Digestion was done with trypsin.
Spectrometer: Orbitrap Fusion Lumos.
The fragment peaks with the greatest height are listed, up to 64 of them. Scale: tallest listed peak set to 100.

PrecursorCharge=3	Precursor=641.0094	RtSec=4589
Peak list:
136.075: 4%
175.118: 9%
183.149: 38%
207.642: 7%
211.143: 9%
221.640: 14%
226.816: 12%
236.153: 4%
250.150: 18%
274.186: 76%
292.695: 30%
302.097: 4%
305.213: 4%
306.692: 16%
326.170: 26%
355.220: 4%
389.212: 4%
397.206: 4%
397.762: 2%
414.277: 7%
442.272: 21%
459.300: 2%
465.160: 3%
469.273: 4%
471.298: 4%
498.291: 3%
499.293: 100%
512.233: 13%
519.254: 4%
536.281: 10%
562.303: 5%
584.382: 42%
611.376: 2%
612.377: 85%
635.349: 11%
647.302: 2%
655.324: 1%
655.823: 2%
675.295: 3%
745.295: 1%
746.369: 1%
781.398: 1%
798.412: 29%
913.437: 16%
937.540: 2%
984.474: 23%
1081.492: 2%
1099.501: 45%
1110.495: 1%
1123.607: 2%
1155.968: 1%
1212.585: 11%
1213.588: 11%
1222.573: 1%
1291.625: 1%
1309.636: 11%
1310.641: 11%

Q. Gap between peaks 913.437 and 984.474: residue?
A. That is a gap of 71.037, so it matches alanine (A) (residue mass 71.037).

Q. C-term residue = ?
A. Arginine, written R.

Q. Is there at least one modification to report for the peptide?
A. Yes, namely a TMTpro tag on the N-terminus.

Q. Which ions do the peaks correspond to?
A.
m/z 136.075: immonium Y
m/z 175.118: y1
m/z 183.149: int IP-CO
m/z 211.143: int IP
m/z 221.640: b1 2+
m/z 250.150: b2 2+
m/z 274.186: y2
m/z 302.097: int DAD
m/z 305.213: whole tag
m/z 306.692: b3 2+
m/z 326.170: int PID
m/z 355.220: b4 2+
m/z 389.212: y3
m/z 397.206: int PIDA
m/z 414.277: a1
m/z 442.272: b1
m/z 465.160: int DADY
m/z 469.273: b6 2+
m/z 471.298: a2
m/z 499.293: b2
m/z 512.233: int PIDAD
m/z 519.254: y4-NH3
m/z 536.281: y4
m/z 562.303: b8 2+
m/z 584.382: a3
m/z 612.377: b3
m/z 635.349: y5
m/z 655.324: y11 2+
m/z 655.823: y11 2+ M+1
m/z 675.295: int PIDADY
m/z 798.412: y6
m/z 913.437: y7
m/z 937.540: b6
m/z 984.474: y8
m/z 1081.492: y9-H2O
m/z 1099.501: y9
m/z 1123.607: b8
m/z 1212.585: y10
m/z 1213.588: y10 M+1
m/z 1291.625: y11-H2O
m/z 1309.636: y11
m/z 1310.641: y11 M+1

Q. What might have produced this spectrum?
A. [TMTpro]-HGIPIDADYVFDVR
Confidence: 0.99

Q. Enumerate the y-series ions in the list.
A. y1, y2, y3, y4, y5, y6, y7, y8, y9, y10 and y11.

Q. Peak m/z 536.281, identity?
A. The peak at m/z 536.281 comes from y4, that is, the last 4 residues (FDVR), charge 1+.